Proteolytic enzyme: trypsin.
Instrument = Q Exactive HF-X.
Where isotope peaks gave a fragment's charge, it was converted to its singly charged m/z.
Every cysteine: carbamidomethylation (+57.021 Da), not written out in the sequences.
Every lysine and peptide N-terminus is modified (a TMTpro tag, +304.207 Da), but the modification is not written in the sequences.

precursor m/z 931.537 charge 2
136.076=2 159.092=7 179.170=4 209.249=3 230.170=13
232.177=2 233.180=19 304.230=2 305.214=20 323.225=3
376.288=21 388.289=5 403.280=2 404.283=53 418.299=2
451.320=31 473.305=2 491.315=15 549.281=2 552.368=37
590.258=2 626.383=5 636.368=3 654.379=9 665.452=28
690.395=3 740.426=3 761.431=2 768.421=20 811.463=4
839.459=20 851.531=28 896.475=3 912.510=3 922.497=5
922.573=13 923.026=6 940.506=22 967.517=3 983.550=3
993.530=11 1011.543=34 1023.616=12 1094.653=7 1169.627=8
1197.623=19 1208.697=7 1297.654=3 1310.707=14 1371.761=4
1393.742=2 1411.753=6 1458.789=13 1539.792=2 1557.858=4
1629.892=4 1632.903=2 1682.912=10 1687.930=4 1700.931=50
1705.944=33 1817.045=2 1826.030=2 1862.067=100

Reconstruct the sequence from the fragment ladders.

The uncharged mass of the precursor at m/z 931.537 (2+) is 1861.059 Da.

y series read C-terminus first; origin at water plus a proton (19.018):
y1 451.320: +432.302 = K(+304.21)
y2 552.368: +101.048 = T
y3 665.452: +113.084 = L/I
y4 851.531: +186.079 = W
y5 922.573: +71.042 = A
y6 1023.616: +101.043 = T
y7 1094.653: +71.037 = A
y8 1208.697: +114.044 = N
y9 1371.761: +163.064 = Y
y10 1458.789: +87.028 = S
Last y -> MH+ (whole peptide): 403.28 = V with the terminal +304.21

b-ion series, N-terminus onward, starting at 1.007 (a proton):
b1 404.283: +403.276 = V with the terminal +304.21
b2 491.315: +87.032 = S
b3 654.379: +163.064 = Y
b4 768.421: +114.042 = N
b5 839.459: +71.038 = A
b6 940.506: +101.047 = T
b7 1011.543: +71.037 = A
b8 1197.623: +186.080 = W
b9 1310.707: +113.084 = L/I
b10 1411.753: +101.046 = T
Between the last b ion and the whole peptide (MH+ - H2O): 432.30 = K(+304.21)

Matched peptide: VSYNATAWLTK. Calculated mass: 1861.059 Da. The steps do not tell L from I, so the letters chosen there are not shown by the ladders.

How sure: very strong
Ions assigned: 136.08 is Imm-Y, 159.09 is Imm-W, 305.21 is whole tag, 376.29 is a1, 404.28 is b1, 451.32 is y1, 473.31 is b2-H2O, 491.32 is b2, 552.37 is y2, 626.38 is a3, 636.37 is b3-H2O, 654.38 is b3, 665.45 is y3, 740.43 is a4, 768.42 is b4, 811.46 is a5, 839.46 is b5, 851.53 is y4, 912.51 is a6, 922.50 is b6-H2O, 922.57 is y5, 923.03 is p-NH3++, 940.51 is b6, 983.55 is a7, 993.53 is b7-H2O, 1011.54 is b7, 1023.62 is y6, 1094.65 is y7, 1169.63 is a8, 1197.62 is b8, 1208.70 is y8, 1310.71 is b9, 1371.76 is y9, 1393.74 is b10-H2O, 1411.75 is b10, 1458.79 is y10, 1862.07 is p